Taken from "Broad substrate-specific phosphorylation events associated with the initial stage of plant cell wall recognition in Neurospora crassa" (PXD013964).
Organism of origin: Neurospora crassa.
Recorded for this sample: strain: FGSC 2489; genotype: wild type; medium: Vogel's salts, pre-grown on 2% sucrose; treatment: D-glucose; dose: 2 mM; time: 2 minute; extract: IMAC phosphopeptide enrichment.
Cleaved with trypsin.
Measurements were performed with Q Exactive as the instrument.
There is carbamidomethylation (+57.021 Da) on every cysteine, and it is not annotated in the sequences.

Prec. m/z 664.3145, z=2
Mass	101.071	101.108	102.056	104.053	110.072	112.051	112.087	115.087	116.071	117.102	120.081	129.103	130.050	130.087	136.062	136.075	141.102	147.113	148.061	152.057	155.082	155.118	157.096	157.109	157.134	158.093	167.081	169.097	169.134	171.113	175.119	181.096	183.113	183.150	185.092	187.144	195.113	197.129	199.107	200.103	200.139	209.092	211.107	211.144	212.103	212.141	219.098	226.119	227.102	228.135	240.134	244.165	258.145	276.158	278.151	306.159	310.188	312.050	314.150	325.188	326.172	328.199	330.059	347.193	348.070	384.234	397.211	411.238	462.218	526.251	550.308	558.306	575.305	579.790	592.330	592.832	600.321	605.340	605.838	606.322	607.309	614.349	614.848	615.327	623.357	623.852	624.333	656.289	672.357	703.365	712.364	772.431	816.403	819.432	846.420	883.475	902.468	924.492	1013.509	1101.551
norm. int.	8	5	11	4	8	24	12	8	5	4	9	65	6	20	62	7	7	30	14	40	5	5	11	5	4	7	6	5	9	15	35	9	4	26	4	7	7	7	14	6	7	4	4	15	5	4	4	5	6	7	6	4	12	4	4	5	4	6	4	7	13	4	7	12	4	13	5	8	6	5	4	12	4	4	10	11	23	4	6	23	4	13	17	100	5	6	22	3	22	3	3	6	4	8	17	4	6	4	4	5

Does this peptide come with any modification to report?
Yes, it has phosphorylation on T4.

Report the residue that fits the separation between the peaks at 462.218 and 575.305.
The two peaks differ by 113.087; this matches leucine or isoleucine (L/I), residue mass 113.084.

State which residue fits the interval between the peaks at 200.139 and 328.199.
Peak-to-peak difference 128.060; matches glutamine (Q), residue mass 128.059.

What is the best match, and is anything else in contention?
  KAQT(ph)FPLDAEK	highly likely, 90%

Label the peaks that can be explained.
parent-H3PO4++ (615.327); y1-H2O (129.103); y1 (147.113); y6 (672.357); y1-NH3 (130.087); int PLD (326.172); y3 (347.193); y2-H2O (258.145); b5-H3PO4 (558.306); immonium E (102.056); immonium F (120.081); immonium Q (101.071); y7 (819.432); b4-H3PO4 (411.238); b2 (200.139); y4 (462.218); y8-H3PO4 (902.468); int PLDA (397.211); y10-H3PO4 (1101.551); int PLDAE (526.251); a1 (101.108); b3-H2O (310.188); y5 (575.305); b8-H3PO4 (883.475); y2 (276.158); b2-NH3 (183.113); b3 (328.199); b5 (656.289)

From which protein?
Phospholipase D1 (NCU03955, Q7RZB3), residues 1690 to 1700.

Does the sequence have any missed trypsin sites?
Yes: after K1 (1 in all).

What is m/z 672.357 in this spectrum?
The peak at m/z 672.357 is y6: the last 6 residues (PLDAEK), charge 1+.